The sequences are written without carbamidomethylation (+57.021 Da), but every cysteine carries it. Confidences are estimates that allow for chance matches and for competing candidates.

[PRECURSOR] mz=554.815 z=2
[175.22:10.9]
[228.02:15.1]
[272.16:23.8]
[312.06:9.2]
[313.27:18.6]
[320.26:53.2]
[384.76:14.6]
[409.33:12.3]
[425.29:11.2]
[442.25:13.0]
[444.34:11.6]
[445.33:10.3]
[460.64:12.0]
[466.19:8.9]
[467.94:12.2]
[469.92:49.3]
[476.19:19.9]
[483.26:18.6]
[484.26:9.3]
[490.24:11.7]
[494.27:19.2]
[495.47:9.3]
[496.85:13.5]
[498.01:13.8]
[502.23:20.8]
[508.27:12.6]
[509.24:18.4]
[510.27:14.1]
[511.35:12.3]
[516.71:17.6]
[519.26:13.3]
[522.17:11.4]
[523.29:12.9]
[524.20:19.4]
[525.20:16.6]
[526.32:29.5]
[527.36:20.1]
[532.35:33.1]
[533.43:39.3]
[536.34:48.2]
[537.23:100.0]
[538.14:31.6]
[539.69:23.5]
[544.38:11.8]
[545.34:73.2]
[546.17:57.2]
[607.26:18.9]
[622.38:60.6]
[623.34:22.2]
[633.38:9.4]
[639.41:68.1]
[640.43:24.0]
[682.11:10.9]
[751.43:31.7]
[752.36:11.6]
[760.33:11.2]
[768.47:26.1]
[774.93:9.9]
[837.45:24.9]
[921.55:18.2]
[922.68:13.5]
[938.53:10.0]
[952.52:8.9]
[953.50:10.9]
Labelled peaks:
y1 +R: 175.22
y2 +P: 272.16
y5 +PNR: 639.41
y5(2+): 320.26
y6 +E: 768.47
y6(2+): 384.76
y8 +GI: 938.53
y8(2+): 469.92
y9(2+) +V: 519.26
b3 +AVG: 228.02
b8: 837.45
y5-17: 622.38
a4: 313.27
precursor-18(2+): 545.34
y5-17 isotope: 623.34
y5 isotope: 640.43
First choice: AVGIEPNRPR - 99%
PTMs: none; Calculated monoisotopic mass: 1107.6149 Da; Share of listed intensity explained: 36%; Bonds covered: 7 of 9; Taxon: Myxococcus xanthus; Cleavage: one end was not made by the enzyme; Order not fixed by the main ion series: P6-R8

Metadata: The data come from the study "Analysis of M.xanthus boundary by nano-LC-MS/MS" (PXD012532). Sample species: Myxococcus xanthus DK 1622. Conditions of this sample: strain: DK1622; material: colony cells from interaction zone; medium: CTT agar (1.5%); pairing: wild type with wild type (non-boundary); genotype: wild type. The proteins underwent trypsin digestion. These are CID spectra acquired on LTQ Orbitrap Velos. Fragment masses are of low resolution, good to about 0.5 m/z.